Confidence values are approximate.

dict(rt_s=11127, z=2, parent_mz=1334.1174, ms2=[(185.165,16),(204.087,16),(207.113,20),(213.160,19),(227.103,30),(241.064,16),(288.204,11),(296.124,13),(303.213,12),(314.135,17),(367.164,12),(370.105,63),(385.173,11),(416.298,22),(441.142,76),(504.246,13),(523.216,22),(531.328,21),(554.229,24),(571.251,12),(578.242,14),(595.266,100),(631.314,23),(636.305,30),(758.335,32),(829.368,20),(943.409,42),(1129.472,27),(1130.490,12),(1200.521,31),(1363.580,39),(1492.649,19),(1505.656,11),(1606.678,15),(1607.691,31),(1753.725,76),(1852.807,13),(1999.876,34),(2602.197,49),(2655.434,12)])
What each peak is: a2 185.165; b2 213.160; internal-PE 227.103; internal-PES-18 296.124; internal-PES 314.135; internal-APES 385.173; y4-17 578.242; y4 595.266; y5 758.335; y6 829.368; y7 943.409; y8 1129.472; y9 1200.521; y10 1363.580; y11 1492.649; y12 1606.678; y13 1753.725; y14 1852.807; y15 1999.876
Candidate sequences:
#1 VIAPESAFVFNEYAWNAYPYC[Carbamidomethyl]R | secure
Error: -2.3 ppm; Backbone bonds with an ion: 13 of 21; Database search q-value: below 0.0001; From protein: Phosphatidylinositol transfer protein (A0A5K4FAB3); Stretches of unproven order: V1-I2, A3-A7, P19-R22

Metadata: The sample originates from Schistosoma mansoni. Recorded for this sample: material: male posterior third (back end); time: adult, 45 days after mouse infection; sex: male. Digestion was done with trypsin.